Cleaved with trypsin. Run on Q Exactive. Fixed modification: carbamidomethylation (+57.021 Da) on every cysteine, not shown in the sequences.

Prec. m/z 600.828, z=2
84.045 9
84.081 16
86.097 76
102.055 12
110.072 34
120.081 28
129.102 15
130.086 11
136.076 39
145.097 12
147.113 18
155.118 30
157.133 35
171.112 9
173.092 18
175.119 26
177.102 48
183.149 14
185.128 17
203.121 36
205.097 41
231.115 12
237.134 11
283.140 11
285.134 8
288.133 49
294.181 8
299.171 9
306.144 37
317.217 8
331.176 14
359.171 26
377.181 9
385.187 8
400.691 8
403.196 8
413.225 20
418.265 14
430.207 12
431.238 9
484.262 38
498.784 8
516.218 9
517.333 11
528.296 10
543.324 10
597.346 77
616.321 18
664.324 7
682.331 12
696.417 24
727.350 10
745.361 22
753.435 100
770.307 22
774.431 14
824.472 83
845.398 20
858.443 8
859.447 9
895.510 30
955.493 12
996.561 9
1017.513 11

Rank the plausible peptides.
GFTAAGVIATHR
Probability: 0.99

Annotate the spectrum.
175.12,y1 +R
413.23,y3 +TH
484.26,y4 +A
597.35,y5 +I
696.42,y6 +V
753.44,y7 +G
824.47,y8 +A
895.51,y9 +A
996.56,y10 +T
498.78,y10(2+)
205.10,b2 +GF
306.14,b3 +T
377.18,b4 +A
288.13,b3-18
359.17,b4-18
430.21,b5-18
177.10,a2
145.10,internal TA-28
157.13,internal IA-28
173.09,internal TA
185.13,internal IA
299.17,internal AAGV
86.10,imm L/I
110.07,imm H
120.08,imm F
Probable co-eluting peptide: VMVHTNYPLEGQHFK, 3+, precursor 600.63. Ions: y1 147.11, b2 231.12, y2 294.18, y3 431.24, y5 616.32, b6 682.33, y6 745.36, b7 845.40, y7 858.44, y8 955.49